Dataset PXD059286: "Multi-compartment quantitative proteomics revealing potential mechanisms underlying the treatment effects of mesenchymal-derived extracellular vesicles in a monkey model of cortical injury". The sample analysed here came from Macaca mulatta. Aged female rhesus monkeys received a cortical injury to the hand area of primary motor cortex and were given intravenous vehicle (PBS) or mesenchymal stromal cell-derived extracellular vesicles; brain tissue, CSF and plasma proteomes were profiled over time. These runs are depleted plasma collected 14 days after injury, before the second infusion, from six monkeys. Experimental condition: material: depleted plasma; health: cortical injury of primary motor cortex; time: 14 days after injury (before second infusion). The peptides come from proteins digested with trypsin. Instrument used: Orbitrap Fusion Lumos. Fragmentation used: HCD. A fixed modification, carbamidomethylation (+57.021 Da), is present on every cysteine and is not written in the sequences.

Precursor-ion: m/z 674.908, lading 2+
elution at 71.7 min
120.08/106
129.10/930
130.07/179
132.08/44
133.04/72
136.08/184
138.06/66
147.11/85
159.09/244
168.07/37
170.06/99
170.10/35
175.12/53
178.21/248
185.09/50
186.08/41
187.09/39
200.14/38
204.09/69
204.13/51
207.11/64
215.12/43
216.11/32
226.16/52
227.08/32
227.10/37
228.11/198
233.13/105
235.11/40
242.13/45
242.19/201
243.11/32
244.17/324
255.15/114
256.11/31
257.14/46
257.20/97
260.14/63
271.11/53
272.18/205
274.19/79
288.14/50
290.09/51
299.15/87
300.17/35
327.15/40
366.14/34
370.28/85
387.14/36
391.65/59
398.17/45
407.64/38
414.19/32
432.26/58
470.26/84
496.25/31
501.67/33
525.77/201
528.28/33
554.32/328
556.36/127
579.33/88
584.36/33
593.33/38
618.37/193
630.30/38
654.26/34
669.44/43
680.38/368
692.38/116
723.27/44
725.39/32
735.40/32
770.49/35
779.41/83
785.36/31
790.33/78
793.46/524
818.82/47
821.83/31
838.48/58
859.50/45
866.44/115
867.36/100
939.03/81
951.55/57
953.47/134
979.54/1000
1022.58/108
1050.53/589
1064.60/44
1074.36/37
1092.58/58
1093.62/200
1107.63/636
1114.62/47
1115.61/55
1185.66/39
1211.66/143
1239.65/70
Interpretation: IKKWLTFSLGR (99%)
Elemental formula: C65H105N17O14
Theoretical neutral mass: 1347.8027 Da
Backbone bonds with an ion: 8 of 10
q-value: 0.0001
Residues the ladder does not order: S8-G10
Interpreted peaks: 120.08 imm. F, 159.09 imm. W, 175.12 y1, 242.19 b2, 370.28 b3, 432.26 y4, 554.32 y9(2+), 556.36 b4, 579.33 y5, 618.37 y10(2+), 669.44 b5, 680.38 y6, 770.49 b6, 793.46 y7, 979.54 y8, 1107.63 y9
Probably co-isolated: WLPSSSPVTGYR/2 at m/z 675.35, with 300.17 b2, 692.38 y6, 779.41 y7, 866.44 y8, 953.47 y9, 1050.53 y10